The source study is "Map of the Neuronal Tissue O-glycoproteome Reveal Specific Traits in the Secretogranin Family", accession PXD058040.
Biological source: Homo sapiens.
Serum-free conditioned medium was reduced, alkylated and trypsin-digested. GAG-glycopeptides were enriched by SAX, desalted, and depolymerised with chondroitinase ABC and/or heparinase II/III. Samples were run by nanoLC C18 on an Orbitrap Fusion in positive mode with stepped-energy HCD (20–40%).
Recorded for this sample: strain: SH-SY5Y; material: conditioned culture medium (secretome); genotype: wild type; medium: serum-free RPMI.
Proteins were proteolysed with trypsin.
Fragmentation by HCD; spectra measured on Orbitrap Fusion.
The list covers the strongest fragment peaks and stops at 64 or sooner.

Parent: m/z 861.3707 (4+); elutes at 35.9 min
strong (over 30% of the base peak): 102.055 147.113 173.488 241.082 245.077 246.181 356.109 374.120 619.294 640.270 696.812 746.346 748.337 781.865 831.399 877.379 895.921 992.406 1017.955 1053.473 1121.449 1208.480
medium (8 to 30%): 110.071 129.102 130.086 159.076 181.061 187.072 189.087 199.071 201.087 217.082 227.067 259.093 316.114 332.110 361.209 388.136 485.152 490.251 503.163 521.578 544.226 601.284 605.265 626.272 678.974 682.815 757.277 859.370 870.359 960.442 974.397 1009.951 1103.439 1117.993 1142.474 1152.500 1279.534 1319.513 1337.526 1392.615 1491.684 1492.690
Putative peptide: C[+119.0041]GSGPVHISGQHLVAVEEDAESEDEEEEDVK
Conf.: 0.80
Interpreted peaks: immonium E at 102.055; immonium H at 110.071; y1-18 at 129.102; y1-17 at 130.086; y1 at 147.113; internal DA-28 at 159.076; internal DA at 187.072; internal ES-28 at 189.087; internal ES-18 at 199.071; internal AE at 201.087; internal ES at 217.082; internal ED-18 at 227.067; internal EE-18 at 241.082; internal ED at 245.077; y2 at 246.181; internal EE at 259.093; internal EDA at 316.114; internal SED at 332.110; internal EED-18 at 356.109; y3 at 361.209; internal EED at 374.120; internal EEE at 388.136; y4 at 490.251; internal EDEE at 503.163; b15(3+) at 521.578; y5-18 at 601.284; y5 at 619.294; b12(2+) at 640.270; b19(3+) at 678.974; b13(2+) at 696.812; b14(2+) at 746.346; y6 at 748.337; b7 at 757.277; b15(2+) at 781.865; b16(2+) at 831.399; y7-18 at 859.370; b8 at 870.359; y7 at 877.379; b17(2+) at 895.921; b18(2+) at 960.442; y8-18 at 974.397; y8 at 992.406; b19(2+) at 1017.955; b20(2+) at 1053.473; y9-18 at 1103.439; b21(2+) at 1117.993; y9 at 1121.449; b11 at 1142.474; b22-18(2+) at 1152.500; y10 at 1208.480; b12 at 1279.534; y11-18 at 1319.513; y11 at 1337.526; b13 at 1392.615; b14 at 1491.684; b14+i at 1492.690